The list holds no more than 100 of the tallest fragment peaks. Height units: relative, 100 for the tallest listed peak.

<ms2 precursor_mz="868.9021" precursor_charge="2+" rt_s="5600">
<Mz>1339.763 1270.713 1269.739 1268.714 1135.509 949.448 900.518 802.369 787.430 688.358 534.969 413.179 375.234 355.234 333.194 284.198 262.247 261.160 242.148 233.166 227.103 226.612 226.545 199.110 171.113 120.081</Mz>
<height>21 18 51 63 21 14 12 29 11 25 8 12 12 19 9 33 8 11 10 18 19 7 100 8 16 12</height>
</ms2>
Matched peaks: y2 +WK (333.194); y7 (802.369); y8 +F (949.448); y9 +W (1135.509); b2 +LF (261.160); a2 (233.166); Imm-F (120.081)
Call: LFDPEWFGPEGEWK (prob. 90%)
Theoretical neutral mass: 1735.7882 Da | Precursor mass error: +0.8 ppm | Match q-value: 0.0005 | Measured neutral mass: 1735.790 Da
Probably mixed in: VALIAPTGLLVPTDLSR (2+, m/z 868.52): b2 (171.113); b3 (284.198); y3 (375.234); y6 (688.358); y7 (787.430); y8 (900.518); y12 (1268.714); y13 (1339.763)

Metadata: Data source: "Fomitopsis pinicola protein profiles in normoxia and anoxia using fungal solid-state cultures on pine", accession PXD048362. The material is from Fomitopsis pinicola. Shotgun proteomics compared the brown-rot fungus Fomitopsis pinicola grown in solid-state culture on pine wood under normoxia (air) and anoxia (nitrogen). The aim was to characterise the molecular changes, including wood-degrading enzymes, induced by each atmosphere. Enzyme used for proteolysis: trypsin. MS/MS acquired on Orbitrap Exploris 480.